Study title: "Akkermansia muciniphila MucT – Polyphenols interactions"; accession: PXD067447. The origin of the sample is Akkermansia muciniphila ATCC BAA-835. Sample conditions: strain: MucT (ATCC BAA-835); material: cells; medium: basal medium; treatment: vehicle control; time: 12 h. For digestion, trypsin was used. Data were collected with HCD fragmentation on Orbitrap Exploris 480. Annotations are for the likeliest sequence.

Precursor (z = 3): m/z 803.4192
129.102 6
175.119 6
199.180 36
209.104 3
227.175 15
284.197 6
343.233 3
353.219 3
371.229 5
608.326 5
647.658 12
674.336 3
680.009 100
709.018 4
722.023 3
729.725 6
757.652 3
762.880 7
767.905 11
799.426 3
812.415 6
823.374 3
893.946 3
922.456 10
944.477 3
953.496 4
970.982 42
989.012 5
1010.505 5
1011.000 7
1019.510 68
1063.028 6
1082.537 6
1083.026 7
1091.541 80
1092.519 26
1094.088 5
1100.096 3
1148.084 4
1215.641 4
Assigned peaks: y(1) +R = 175.12; y(11) = 1215.64; y(11)^2+ = 608.33; y(14)^2+ +GHD = 762.88; y(15)^2+ +V = 812.42; y(16)^2+ +Y = 893.95; y(17)^2+ +G = 922.46; y(18)^2+ +P = 970.98; y(19)^2+ +P = 1019.51; y(20)^2+ +S = 1063.03; y(20)^3+ = 709.02; y(21)^2+ +G = 1091.54; y(22)^2+ +I = 1148.08; b(2) +LI = 227.18; b(3) +G = 284.20; b(4) +S = 371.23; y(19)-H2O^2+ = 1010.51; y(19)-NH3^2+ = 1011.00; y(21)-H2O^2+ = 1082.54; y(21)-NH3^2+ = 1083.03; b(4)-H2O = 353.22; a(2) = 199.18; a(4) = 343.23
Top hit: LIGSPPGYVGHDEGGQLTEAVRR (firm)
Formula: C104H166N32O34
Theoretical neutral mass: 2407.2244 Da
Cleavages seen: 11 of 22
Protein match: ATPase AAA-2 domain protein (Amuc_0059, B2ULB6)
Residues: 615-637
Taxon: Akkermansia muciniphila
Order not fixed by the main ion series: G10-D12, E13-R22